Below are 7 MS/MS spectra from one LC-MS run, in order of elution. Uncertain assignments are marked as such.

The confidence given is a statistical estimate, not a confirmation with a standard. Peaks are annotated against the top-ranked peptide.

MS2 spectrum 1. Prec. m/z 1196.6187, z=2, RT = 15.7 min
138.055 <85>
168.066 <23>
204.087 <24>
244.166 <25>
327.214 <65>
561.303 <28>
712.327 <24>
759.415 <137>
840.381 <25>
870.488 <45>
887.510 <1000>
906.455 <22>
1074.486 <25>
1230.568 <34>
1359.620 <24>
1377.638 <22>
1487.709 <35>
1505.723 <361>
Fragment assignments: nothing assigned
Candidate: no confident match

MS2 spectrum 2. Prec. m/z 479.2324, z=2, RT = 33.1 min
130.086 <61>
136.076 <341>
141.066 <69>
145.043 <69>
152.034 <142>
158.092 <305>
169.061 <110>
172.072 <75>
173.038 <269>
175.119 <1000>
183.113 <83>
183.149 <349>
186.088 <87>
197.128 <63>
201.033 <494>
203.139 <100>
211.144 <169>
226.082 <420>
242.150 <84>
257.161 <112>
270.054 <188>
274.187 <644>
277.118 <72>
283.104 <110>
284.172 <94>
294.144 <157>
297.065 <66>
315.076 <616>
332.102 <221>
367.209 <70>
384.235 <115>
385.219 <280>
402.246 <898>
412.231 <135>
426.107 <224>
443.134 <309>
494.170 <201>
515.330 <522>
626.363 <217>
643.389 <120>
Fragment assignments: {"y1+ +R": 175.119, "y2+ +V": 274.187, "y3+ +Q": 402.246, "y4+ +L": 515.330, "y5+ +Q": 643.389, "b2+ +C(+39.99)G": 201.033, "b3+ +N": 315.076, "b4+ +Q": 443.134, "y1-NH3+": 158.092, "y2-NH3+": 257.161, "y3-H2O+": 384.235, "y3-NH3+": 385.219, "y5-NH3+": 626.363, "b3-H2O+": 297.065, "b4-NH3+": 426.107, "a2+": 173.038, "internal GN": 172.072, "internal QL": 242.150}
Candidate: C(+39.99)GNQLQVR
Estimated confidence: favoured, 75%

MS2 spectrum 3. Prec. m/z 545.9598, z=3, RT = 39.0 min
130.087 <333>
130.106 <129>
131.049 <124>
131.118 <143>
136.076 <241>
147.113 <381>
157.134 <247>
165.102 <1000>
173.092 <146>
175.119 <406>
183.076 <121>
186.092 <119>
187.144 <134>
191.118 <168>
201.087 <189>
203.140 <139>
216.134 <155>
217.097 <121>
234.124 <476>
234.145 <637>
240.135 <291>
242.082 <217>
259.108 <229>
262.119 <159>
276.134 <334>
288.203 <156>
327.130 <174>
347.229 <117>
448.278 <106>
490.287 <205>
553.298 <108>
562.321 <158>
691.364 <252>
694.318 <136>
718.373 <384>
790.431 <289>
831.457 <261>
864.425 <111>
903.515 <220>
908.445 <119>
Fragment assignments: {"y1+ +K": 147.113, "y2+ +S": 234.145, "y3+ +L": 347.229, "y4+ +T": 448.278, "y5+ +N": 562.321, "y6+ +E": 691.364, "y7+ +V": 790.431, "y8+ +L": 903.515, "b2+ +FQ": 276.134, "y1-NH3+": 130.087, "y2-H2O+": 216.134, "b2-NH3+": 259.108}
Candidate: FQEAEKLVENTLSK
Estimated confidence: favoured, 75%

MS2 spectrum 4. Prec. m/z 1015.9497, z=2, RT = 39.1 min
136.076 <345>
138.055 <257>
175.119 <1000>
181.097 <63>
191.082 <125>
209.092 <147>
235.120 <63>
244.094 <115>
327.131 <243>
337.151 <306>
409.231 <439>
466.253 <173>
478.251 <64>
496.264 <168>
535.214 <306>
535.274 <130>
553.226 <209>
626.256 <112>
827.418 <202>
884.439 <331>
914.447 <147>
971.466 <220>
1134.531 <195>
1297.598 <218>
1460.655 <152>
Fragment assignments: nothing assigned
Candidate: no reliable match

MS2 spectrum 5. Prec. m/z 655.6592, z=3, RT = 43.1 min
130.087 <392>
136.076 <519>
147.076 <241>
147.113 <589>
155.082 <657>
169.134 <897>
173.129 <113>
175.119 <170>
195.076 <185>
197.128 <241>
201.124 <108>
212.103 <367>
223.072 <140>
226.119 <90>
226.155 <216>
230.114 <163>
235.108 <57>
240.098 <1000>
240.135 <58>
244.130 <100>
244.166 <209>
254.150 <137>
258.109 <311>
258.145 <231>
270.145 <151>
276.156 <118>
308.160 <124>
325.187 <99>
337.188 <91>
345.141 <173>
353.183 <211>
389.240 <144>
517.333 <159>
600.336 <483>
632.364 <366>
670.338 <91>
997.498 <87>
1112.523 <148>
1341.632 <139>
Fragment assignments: {"y1+ +K": 147.113, "y2+ +E": 276.156, "y3+ +L": 389.240, "y4+ +K": 517.333, "y5+ +D": 632.364, "y7+ +FW(+31.99)": 997.498, "y8+ +D": 1112.523, "y10+ +TQ": 1341.632, "b2+ +EQ": 258.109, "y1-NH3+": 130.087, "y2-H2O+": 258.145, "b2-H2O+": 240.098, "b3-H2O+": 353.183, "a2+": 230.114, "internal GP": 155.082, "internal PV-CO": 169.134, "internal VT-CO": 173.129, "internal PV": 197.128, "internal VT": 201.124, "internal DK": 244.130, "internal GPV": 254.150, "internal TQD": 345.141}
Candidate: EQLGPVTQDFW(+31.99)DKLEK
Estimated confidence: probable, 85%
Molecular formula: C88H133N21O30; Theoretical neutral mass: 1963.9527 Da; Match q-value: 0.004; Organism: Equus caballus

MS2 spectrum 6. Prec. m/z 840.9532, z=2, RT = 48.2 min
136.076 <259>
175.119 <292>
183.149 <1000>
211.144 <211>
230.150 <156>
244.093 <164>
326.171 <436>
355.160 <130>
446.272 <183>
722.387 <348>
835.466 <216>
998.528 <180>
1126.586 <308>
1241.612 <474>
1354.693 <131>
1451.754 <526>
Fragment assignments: {"y1+ +R": 175.119, "y4+ +LSA": 446.272, "y6+ +FE": 722.387, "y7+ +I": 835.466, "y8+ +Y": 998.528, "y9+ +Q": 1126.586, "y10+ +D": 1241.612, "y11+ +I": 1354.693, "y12+ +P": 1451.754, "b2+ +TK": 230.150, "internal PI-CO": 183.149, "internal PI": 211.144, "internal DQ": 244.093, "internal PID": 326.171, "imm(Y)": 136.076}
Candidate: TKPIDQYIFELSAR
Estimated confidence: secure, 99%
Molecular formula: C77H121N19O23; Theoretical neutral mass: 1679.8883 Da; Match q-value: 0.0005; Organism: Equus caballus

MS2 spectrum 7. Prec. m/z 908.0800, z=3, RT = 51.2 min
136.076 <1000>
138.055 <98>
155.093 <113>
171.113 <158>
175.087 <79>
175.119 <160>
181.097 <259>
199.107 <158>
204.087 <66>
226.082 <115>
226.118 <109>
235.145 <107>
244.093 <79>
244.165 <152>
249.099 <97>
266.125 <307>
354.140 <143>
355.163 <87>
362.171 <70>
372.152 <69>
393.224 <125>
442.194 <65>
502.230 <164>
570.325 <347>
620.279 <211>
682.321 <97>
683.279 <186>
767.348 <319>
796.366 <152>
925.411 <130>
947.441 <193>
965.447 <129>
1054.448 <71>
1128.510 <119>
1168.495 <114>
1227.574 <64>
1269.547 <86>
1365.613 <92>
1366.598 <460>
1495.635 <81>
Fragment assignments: nothing assigned
Candidate: none found

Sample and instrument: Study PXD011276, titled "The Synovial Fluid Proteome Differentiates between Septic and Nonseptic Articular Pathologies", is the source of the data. Organism(s): Equus caballus. Sample conditions: material: synovial fluid; health: healthy; collection: post mortem, abattoir; extract: ProteoMiner low-abundance protein enrichment, on-bead tryptic digest. Enzyme used for proteolysis: trypsin. Spectra from Q Exactive.